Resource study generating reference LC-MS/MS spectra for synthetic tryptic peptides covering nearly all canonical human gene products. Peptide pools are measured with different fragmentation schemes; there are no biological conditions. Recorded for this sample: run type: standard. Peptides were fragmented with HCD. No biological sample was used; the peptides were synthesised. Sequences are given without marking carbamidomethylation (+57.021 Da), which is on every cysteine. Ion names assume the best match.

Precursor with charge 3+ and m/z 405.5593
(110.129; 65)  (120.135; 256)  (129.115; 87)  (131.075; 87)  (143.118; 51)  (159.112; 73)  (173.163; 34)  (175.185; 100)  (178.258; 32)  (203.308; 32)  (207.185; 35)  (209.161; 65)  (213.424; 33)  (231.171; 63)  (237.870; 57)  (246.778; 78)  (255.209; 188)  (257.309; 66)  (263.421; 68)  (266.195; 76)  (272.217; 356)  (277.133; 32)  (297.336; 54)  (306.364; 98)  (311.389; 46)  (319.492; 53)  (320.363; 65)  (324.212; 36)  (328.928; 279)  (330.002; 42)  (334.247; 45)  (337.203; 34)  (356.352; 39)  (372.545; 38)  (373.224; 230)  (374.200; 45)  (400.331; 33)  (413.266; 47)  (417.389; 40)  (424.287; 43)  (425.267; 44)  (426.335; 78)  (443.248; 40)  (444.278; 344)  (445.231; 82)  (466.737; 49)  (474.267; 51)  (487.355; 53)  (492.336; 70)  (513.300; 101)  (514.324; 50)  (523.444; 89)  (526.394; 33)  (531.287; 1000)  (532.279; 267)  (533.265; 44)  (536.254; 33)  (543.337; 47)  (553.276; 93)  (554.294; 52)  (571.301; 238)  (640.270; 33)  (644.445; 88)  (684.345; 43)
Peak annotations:
373.224	y_3 +TPR
531.287	y_5 +SA
337.203	b_3 +KHA
571.301	b_5 +SF
466.737	y_9-NH3^2+
129.115	immonium R
Sequences that fit:
1. KHASFLSATPR (0.80)
Observed mass: 1213.656 Da